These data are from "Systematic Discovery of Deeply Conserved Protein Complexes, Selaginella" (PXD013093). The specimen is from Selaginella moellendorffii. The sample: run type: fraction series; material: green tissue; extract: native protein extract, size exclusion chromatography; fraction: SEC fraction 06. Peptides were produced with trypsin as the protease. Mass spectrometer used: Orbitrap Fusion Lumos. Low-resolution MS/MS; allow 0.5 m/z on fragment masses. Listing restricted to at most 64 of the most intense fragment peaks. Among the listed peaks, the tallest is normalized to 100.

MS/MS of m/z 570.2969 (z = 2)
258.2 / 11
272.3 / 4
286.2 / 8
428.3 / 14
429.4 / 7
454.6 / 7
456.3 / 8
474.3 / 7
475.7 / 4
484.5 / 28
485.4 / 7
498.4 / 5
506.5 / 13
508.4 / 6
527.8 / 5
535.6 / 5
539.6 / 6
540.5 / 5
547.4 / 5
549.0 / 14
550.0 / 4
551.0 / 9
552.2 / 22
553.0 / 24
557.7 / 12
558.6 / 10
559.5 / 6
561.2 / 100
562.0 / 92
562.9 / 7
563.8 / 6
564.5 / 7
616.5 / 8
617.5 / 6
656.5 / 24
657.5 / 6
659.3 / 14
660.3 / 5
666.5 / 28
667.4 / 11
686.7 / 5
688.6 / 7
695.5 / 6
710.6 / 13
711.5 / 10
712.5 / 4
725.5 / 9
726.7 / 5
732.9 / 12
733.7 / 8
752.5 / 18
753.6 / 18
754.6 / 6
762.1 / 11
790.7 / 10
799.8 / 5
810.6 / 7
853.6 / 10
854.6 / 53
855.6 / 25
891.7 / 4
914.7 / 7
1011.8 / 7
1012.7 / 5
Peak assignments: [(272.3, "y2"), (498.4, "y4"), (666.5, "y6"), (753.6, "y7"), (854.6, "y8"), (286.2, "b2"), (474.3, "b4"), (456.3, "b4-H2O"), (258.2, "a2"), (561.2, "p-H2O++"), (667.4, "y6 13C"), (754.6, "y7 13C"), (855.6, "y8 13C")]
Candidate sequences:
1) WVTSPAPEPR 99%
Modified residues: none; Calculated mass: 1138.5771 Da; Error: +1.9 ppm; Explained intensity: 34%; Bonds covered: 5 of 9; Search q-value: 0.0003; Order taken from the database: W1-V2, P5-A6, P7-E8, P9-R10